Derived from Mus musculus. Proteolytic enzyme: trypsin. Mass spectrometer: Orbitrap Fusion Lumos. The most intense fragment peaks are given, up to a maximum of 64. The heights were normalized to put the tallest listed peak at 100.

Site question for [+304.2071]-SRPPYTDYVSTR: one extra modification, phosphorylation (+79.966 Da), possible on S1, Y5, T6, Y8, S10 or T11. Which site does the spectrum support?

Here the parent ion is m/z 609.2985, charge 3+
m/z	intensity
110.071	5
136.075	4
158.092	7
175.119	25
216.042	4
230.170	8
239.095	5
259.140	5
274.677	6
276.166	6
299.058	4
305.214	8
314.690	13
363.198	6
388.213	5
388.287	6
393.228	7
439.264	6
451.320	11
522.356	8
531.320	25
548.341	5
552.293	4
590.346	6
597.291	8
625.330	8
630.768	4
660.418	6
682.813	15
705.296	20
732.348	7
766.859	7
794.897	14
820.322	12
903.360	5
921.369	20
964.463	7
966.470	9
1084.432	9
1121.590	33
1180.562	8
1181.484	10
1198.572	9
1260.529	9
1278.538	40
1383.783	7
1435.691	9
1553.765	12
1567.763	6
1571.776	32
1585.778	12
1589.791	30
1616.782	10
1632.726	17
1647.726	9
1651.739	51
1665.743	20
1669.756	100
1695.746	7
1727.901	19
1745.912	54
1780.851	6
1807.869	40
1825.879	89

Compatible with y5 at 705.296, y6 at 820.322 and b7 at 1121.590: Y8. Not compatible: T6. Putting the modification on Y8 matches y3 at 363.198, b8(2+) at 682.813 and b9(2+) at 732.348; putting it on S10 does not. Placement on Y8 fits y5 at 705.296, y7 at 921.369 and b7 at 1121.590; placement on Y5 does not. [+304.2071]-SRPPYTDY[+79.9663]VSTR, modified at Y8.

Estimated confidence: very strong, 99%
Peaks accounted for: precursor at 1825.879; y10 at 1278.538; b7 at 1121.590; b2-NH3 at 531.320; y1 at 175.119; y5 at 705.296; y7 at 921.369; b8(2+) at 682.813; b3-NH3(2+) at 314.690; y6 at 820.322; y9 at 1181.484; y10-H2O at 1260.529; y8 at 1084.432; tag ion at 305.214; y1-NH3 at 158.092; b9(2+) at 732.348; b10-H2O(2+) at 766.859; y3 at 363.198; b2(2+) at 274.677; y2 at 276.166; b2 at 548.341; y2-NH3 at 259.140; y7-H2O at 903.360; imm(Y) at 136.075; imm(Y(ph)) at 216.042; b7-H2O(2+) at 552.293; y10-H2O(2+) at 630.768